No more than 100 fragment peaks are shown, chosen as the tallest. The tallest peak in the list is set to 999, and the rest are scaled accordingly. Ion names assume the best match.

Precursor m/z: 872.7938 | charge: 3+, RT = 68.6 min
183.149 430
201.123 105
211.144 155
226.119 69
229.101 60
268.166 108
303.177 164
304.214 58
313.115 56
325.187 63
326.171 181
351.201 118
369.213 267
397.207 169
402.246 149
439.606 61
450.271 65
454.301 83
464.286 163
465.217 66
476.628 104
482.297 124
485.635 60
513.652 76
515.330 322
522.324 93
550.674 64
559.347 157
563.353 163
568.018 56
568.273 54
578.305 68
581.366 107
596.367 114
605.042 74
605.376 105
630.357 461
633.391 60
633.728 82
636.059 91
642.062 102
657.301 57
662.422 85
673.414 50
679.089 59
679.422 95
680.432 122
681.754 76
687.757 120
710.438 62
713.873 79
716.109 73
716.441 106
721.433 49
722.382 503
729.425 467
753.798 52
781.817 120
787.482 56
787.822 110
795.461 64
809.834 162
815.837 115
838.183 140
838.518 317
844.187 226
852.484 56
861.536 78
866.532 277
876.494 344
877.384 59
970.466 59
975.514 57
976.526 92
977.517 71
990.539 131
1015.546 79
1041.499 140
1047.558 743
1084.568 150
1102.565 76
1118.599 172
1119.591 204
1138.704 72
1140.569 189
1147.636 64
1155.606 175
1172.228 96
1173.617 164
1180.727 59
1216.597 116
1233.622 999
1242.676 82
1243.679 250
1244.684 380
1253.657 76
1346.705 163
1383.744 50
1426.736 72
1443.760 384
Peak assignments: 183.149 [int. PL-CO], 211.144 [int. PL], 268.166 [b_3], 303.177 [y_2], 326.171 [int. PIN[+0.9840]], 351.201 [b_4-H2O], 369.213 [b_4], 397.207 [int. APIN[+0.9840]], 402.246 [y_3], 454.301 [a_5], 464.286 [b_5-H2O], 482.297 [b_5], 515.330 [y_4], 563.353 [b_6-H2O], 568.273 [int. PIN[+0.9840]AGN], 581.366 [b_6], 630.357 [y_5], 662.422 [b_7-H2O], 680.432 [b_7], 713.873 [y_13-NH3++], 722.382 [y_13++], 729.425 [y_6], 795.461 [b_8], 852.484 [b_9], 876.494 [y_7], 990.539 [y_8], 1015.546 [b_10], 1047.558 [y_9], 1084.568 [b_11-H2O], 1118.599 [y_10], 1155.606 [b_12-H2O], 1173.617 [b_12], 1216.597 [y_11-NH3], 1233.622 [y_11], 1346.705 [y_12], 1383.744 [b_14], 1426.736 [y_13-NH3], 1443.760 [y_13]
Top hit: GPLTIVVDGYSAPIN[+0.9840]AGNFVDLVQR
Estimated confidence: strong
Competing matches: none close
Modified residues: deamidation on N15
Calculated monoisotopic mass: 2615.3595 Da
Precursor mass error: +0.0 ppm
Backbone bonds with an ion: 20 of 24
Organism: Synechocystis sp.
Precursor neutral mass: 2615.360 Da

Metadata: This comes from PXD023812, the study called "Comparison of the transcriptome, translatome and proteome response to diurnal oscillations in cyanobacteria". Organism of origin: Synechocystis sp. PCC 6803 substr. GT-I. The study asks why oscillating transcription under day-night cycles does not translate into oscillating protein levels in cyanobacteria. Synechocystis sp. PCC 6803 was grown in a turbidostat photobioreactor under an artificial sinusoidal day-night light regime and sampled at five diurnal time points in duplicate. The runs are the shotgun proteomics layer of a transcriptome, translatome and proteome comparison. Experimental condition: strain: PCC 6803 substrain GT-I; material: cells; medium: BG-11; setting: turbidostat photobioreactor, artificial day-night light regime, 7% CO2. Protease used: trypsin. The measurements used Q Exactive HF as the mass spectrometer and HCD for fragmentation.